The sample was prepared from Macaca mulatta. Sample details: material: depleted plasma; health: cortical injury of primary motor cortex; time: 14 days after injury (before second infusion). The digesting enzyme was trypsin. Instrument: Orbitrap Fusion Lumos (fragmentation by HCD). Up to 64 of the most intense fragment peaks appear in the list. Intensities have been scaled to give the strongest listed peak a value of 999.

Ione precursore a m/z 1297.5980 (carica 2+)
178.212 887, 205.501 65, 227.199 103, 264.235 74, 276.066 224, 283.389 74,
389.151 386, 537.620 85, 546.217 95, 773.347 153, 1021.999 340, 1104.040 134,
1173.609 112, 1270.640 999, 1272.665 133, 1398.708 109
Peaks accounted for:
b2 276.066
b3 389.151
y18^2+ 1021.999
y11 1270.640
y12 1398.708
Possible identities: {"C(cam)DIYPGEDFVQPPSKIC(cam)VGC(cam)PR": "90%"}
Mods: carbamidomethylation on C1, carbamidomethylation on C17 and carbamidomethylation on C20
Share of listed intensity explained: 52%
Bonds covered: 5 of 21
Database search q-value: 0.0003
Source protein: Cystatin kininogen-type domain-containing protein (KNG1, G7MK69)
Position in protein: 248-269
Neutral mass: 2593.181 Da